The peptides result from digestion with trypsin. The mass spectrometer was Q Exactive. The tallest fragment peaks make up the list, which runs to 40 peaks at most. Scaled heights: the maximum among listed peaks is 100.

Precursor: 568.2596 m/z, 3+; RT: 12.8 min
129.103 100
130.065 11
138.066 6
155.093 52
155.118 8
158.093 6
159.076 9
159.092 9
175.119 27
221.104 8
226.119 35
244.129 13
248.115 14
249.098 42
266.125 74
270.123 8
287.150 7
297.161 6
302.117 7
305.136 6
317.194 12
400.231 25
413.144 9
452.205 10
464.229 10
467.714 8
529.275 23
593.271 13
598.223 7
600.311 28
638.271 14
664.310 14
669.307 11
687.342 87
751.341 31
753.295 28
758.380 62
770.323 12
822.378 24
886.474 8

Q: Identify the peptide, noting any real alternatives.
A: HQWDADKASAEM[+15.9949]AAR, high

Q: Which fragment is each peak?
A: 158.093 = y1-NH3 | 159.092 = Imm-W | 175.119 = y1 | 248.115 = b2-H2O | 249.098 = b2-NH3 | 266.125 = b2 | 317.194 = y3 | 400.231 = y4-CH4SO | 452.205 = b3 | 464.229 = y4 | 467.714 = b8-H2O 2+ | 529.275 = y5-CH4SO | 593.271 = y5 | 600.311 = y6-CH4SO | 638.271 = b5 | 664.310 = y6 | 687.342 = y7-CH4SO | 751.341 = y7 | 753.295 = b6 | 758.380 = y8-CH4SO | 822.378 = y8 | 886.474 = y9-CH4SO

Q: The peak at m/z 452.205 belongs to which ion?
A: The m/z 452.205 peak is b3, meaning the first 3 residues (HQW), charge 1+.

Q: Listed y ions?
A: y1, y3, y4, y5, y6, y7 and y8.

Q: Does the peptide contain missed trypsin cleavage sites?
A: Number missed: 1, directly after K7.

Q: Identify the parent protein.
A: Putative Outer membrane protein, OmpA/MotB family (NITMOv2_0198, A0A0K2G6R5), residues 39 to 53.